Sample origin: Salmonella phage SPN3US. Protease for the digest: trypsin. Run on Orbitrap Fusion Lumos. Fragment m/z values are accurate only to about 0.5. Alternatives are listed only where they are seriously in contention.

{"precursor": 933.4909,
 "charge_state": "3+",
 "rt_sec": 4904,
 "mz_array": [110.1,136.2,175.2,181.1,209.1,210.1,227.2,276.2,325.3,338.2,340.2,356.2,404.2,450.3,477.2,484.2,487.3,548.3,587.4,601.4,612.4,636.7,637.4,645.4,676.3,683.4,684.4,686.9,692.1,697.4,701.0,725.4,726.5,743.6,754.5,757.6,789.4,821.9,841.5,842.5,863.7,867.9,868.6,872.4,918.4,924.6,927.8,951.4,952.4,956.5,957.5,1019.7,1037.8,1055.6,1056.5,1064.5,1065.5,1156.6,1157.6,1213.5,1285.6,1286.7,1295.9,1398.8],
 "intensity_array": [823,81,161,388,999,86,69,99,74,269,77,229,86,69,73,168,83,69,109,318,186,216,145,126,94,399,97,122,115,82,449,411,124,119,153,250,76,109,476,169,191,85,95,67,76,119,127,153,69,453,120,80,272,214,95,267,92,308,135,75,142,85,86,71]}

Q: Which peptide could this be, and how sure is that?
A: HAFQQLPELHAQLETVDSAPVQALR
Estimated confidence: 99%

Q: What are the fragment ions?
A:
- 175.2: y1
- 487.3: y4
- 683.4: y6
- 754.5: y7
- 841.5: y8
- 956.5: y9
- 1055.6: y10
- 1285.6: y12
- 1398.8: y13
- 867.9: y16(2+)
- 924.6: y17(2+)
- 1037.8: y19(2+)
- 1295.9: y23(2+)
- 209.1: b2
- 356.2: b3
- 484.2: b4
- 612.4: b5
- 725.4: b6
- 951.4: b8
- 1064.5: b9
- 601.4: b10(2+)
- 636.7: b11(2+)
- 701.0: b12(2+)
- 757.6: b13(2+)
- 821.9: b14(2+)
- 548.3: b14(3+)
- 872.4: b15(2+)
- 338.2: b3-H2O
- 863.7: b15-H2O(2+)
- 181.1: a2
- 697.4: a6
- 692.1: y19(3+) or b12-H2O(2+)
- 1156.6: y11 or b21(2+)
- 927.8: parent-H2O(3+)
- 110.1: imm H
- 684.4: y6 isotope
- 726.5: b6 isotope
- 842.5: y8 isotope
- 952.4: b8 isotope
- 957.5: y9 isotope
- 1056.5: y10 isotope
- 1065.5: b9 isotope
- 1286.7: y12 isotope